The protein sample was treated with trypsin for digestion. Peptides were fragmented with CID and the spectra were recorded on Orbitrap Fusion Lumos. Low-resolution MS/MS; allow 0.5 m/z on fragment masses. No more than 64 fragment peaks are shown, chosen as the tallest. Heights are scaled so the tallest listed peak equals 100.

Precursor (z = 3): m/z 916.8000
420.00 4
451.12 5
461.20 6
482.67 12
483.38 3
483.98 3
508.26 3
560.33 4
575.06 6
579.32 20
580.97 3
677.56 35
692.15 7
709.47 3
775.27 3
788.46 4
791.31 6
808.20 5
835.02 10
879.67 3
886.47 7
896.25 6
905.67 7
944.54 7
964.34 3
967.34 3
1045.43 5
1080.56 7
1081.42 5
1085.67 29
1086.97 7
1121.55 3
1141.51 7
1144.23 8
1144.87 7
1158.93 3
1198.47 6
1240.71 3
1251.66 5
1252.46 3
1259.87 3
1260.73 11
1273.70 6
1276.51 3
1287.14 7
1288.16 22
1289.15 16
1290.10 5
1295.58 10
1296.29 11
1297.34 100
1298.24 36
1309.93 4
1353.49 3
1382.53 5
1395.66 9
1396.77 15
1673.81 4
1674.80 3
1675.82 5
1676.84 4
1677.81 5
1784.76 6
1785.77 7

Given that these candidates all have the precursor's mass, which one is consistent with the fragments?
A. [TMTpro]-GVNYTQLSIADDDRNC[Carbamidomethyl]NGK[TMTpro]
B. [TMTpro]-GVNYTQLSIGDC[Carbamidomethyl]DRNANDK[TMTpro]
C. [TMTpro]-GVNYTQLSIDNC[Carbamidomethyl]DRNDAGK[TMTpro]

[TMTpro]-GVNYTQLSIDNC[Carbamidomethyl]DRNDAGK[TMTpro], option C. Matches (b and y ions) = 10 for A, 9 for B and 18 for C.

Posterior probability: 0.99
Peak labels: y9++ 677.56, b16++ 1085.67, y3 579.32, y6++ 482.67, y12++ 835.02, b10 1395.66, b13 isotope 1785.77, b7 1080.56, b13 1784.76, b2 461.20, b7 isotope 1081.42, y2 508.26, y9 1353.49, b6 967.34